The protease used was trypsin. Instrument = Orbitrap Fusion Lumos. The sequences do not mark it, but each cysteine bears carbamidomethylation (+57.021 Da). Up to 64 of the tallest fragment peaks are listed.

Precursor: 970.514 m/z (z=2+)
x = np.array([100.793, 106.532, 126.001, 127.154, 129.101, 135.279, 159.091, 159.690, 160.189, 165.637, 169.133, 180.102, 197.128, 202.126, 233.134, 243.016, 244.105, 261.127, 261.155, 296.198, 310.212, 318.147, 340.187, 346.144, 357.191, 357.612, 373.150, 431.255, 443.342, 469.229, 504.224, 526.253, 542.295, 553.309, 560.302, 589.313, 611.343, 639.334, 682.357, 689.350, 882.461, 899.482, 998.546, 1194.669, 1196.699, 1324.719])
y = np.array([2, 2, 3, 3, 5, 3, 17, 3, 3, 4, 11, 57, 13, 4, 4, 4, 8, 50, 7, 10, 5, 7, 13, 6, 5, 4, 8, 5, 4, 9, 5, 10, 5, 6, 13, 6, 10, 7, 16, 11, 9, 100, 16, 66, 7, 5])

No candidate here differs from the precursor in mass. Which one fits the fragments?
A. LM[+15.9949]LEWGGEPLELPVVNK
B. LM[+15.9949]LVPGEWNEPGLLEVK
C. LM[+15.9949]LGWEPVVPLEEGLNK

It is C, LM[+15.9949]LGWEPVVPLEEGLNK. Count the b and y ions that match: 3 for A, 2 for B and 8 for C.

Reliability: 99%
Annotated peaks:
y1-H2O: 129.101
Imm-W: 159.091
b2-CH4SO: 197.128
a2: 233.134
int GW: 244.105
b2: 261.127
y2: 261.155
int PVV: 296.198
b3-CH4SO: 310.212
int M[+15.9949]LG: 318.147
int PLE: 340.187
int LGW: 357.191
int GWE: 373.150
y4: 431.255
int PLEE: 469.229
int M[+15.9949]LGW: 504.224
int PLEEG: 526.253
y5-H2O: 542.295
b5-CH4SO: 553.309
y5: 560.302
int PLEEGL: 639.334
b6-CH4SO: 682.357
y6: 689.350
y8-NH3: 882.461
y8: 899.482
y9: 998.546
y11: 1194.669